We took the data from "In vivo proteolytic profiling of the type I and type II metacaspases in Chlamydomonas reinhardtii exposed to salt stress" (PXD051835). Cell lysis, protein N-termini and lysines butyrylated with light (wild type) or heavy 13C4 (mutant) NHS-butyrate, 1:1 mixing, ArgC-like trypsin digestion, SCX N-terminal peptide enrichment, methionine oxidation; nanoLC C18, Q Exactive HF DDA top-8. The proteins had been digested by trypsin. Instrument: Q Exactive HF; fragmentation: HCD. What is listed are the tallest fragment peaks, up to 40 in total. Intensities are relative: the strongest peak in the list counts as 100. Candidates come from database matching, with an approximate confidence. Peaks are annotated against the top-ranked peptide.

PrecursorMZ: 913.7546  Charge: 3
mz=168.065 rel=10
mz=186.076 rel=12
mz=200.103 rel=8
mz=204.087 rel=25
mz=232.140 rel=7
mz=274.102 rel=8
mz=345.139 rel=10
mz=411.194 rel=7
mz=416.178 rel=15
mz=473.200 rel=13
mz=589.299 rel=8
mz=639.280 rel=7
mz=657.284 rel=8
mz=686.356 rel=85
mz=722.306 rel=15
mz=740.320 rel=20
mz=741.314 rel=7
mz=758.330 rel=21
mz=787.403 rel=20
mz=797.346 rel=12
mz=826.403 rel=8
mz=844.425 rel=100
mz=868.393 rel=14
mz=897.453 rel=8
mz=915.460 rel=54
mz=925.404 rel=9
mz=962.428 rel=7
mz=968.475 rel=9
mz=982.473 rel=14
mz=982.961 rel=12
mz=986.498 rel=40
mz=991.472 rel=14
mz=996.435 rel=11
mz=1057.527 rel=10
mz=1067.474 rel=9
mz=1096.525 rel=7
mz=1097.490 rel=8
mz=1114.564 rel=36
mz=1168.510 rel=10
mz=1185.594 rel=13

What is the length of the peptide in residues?
Peptide length = 36 residues.

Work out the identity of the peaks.
232.140 is y2 +GR | 589.299 is y7 | 686.356 is y8 +P | 787.403 is y9 +T | 844.425 is y10 +G | 915.460 is y11 +A | 986.498 is y12 +A | 1057.527 is y13 +A | 1114.564 is y14 +G | 1185.594 is y15 +A | 991.472 is y27++ | 274.102 is b3 +ASD | 345.139 is b4 +A | 416.178 is b5 +A | 473.200 is b6 +G | 657.284 is b8 +PS | 758.330 is b9 +T | 1097.490 is b14 | 1168.510 is b15 +A | 826.403 is y10-H2O | 897.453 is y11-H2O | 968.475 is y12-H2O | 982.473 is y27-H2O++ | 982.961 is y27-NH3++ | 639.280 is b8-H2O | 740.320 is b9-H2O | 200.103 is int(AAG)

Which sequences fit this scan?
ASDAAGPSTPGGGAAGGGSGAAGAAAGTPGSAAAGR
Match probability: 0.99
Runners-up: none close

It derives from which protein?
Importin N-terminal domain-containing protein (CHLRE_02g084650v5, A0A2K3E0S6), residues 808 to 843.

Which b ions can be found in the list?
b3, b4, b5, b6, b8, b9, b14 and b15.